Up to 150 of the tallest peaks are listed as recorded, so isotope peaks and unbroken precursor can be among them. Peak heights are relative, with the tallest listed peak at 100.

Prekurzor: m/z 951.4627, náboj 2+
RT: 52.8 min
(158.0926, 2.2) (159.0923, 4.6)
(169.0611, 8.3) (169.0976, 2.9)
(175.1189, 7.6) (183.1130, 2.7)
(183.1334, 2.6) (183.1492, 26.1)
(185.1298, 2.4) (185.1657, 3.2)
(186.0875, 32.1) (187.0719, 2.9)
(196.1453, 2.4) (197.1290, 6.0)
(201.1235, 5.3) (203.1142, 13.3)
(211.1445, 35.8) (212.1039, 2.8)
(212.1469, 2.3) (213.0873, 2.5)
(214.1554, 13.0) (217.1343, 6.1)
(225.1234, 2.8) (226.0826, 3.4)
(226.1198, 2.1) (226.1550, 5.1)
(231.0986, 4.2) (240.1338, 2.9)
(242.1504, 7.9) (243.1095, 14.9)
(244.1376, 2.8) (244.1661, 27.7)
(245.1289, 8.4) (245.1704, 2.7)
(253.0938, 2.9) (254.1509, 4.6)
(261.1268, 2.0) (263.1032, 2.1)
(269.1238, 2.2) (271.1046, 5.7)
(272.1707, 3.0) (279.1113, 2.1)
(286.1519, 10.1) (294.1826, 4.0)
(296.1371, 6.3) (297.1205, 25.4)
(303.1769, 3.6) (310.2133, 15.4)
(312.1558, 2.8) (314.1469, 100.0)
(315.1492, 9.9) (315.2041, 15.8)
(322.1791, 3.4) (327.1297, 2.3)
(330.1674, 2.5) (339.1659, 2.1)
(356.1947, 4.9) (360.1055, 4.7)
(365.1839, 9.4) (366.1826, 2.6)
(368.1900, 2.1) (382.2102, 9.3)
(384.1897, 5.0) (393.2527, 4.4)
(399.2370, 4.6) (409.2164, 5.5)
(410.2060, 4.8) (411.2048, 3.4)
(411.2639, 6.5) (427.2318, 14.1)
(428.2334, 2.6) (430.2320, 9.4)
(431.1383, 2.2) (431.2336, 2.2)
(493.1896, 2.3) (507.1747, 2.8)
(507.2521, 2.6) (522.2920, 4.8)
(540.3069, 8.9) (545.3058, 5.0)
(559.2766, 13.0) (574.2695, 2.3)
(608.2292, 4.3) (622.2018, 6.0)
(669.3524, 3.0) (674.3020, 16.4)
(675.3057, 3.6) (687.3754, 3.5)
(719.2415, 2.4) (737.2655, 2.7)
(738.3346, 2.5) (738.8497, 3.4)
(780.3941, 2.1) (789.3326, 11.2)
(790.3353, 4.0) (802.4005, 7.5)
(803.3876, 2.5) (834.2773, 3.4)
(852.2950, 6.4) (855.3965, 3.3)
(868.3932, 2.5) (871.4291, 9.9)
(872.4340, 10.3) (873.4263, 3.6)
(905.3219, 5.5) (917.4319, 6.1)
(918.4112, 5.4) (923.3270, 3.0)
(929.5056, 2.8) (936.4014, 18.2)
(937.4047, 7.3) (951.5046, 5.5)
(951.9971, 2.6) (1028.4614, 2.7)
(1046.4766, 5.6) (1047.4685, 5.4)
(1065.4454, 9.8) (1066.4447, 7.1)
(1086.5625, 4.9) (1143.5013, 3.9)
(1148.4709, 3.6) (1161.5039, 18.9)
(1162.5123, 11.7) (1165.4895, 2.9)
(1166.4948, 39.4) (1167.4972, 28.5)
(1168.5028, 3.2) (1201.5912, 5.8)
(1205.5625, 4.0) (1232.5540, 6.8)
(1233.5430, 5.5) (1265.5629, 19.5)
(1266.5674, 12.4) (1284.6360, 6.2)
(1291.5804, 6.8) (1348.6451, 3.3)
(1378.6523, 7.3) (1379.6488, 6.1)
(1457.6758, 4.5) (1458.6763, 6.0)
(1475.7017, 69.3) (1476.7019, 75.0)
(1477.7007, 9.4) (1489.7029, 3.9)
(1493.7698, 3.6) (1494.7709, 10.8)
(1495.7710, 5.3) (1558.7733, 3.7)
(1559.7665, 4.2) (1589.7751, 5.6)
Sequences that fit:
1. ANQLPLVTEFN(+0.98)DEN(+0.98)APK 0.99
PTMs: deamidation on N11 and deamidation on N14; Chemical formula: C83H128N20O31; Theoretical neutral mass: 1900.9054 Da; Precursor error: +2.8 ppm; Explained intensity: 67%; Cleavages seen: 14 of 16; Neutral mass: 1900.911 Da
Fragment annotation: a2 158.0926; b2-NH3 169.0611; AP internal 169.0976; VT-H2O internal 183.1130; LP-CO internal 183.1492; b2 186.0875; N(+0.98)A internal 187.0719; VT internal 201.1235; LP internal 211.1445; LP internal iso1 212.1469; TE-H2O internal 213.0873; QL-CO internal 214.1554; y2-H2O 226.1550; TE internal 231.0986; QL internal 242.1504; NQ internal 243.1095; y2 244.1661; y2 iso1 245.1704; FN(+0.98) internal 263.1032; a3 286.1519; b3-H2O 296.1371; b3-NH3 297.1205; PLV internal 310.2133; VTE-H2O internal 312.1558; b3 314.1469; b3 iso1 315.1492; y3 315.2041; VTE internal 330.1674; NQL internal 356.1947; N(+0.98)DE internal 360.1055; a4 399.2370; b4-NH3 410.2060; PLVT internal 411.2639; b4 427.2318; b4 iso1 428.2334; y4 430.2320; y4 iso1 431.2336; EFN(+0.98)D internal 507.1747; PLVTE internal 540.3069; y5 559.2766; y6 674.3020; y6 iso1 675.3057; PLVTEF internal 687.3754; y7 789.3326; y7 iso1 790.3353; y8 936.4014; y8 iso1 937.4047; y9 1065.4454; y9 iso1 1066.4447; y10-H2O 1148.4709; y10 1166.4948; y10 iso1 1167.4972; y10 iso2 1168.5028; y11 1265.5629; y11 iso1 1266.5674; y12 1378.6523; y12 iso1 1379.6488; y13-H2O 1457.6758; y13-NH3 1458.6763; y13 1475.7017; y13 iso1 1476.7019; y13 iso2 1477.7007

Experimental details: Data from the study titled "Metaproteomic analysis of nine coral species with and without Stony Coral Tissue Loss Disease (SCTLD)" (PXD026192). Digest: trypsin. Measurements were performed with Orbitrap Fusion Lumos as the instrument.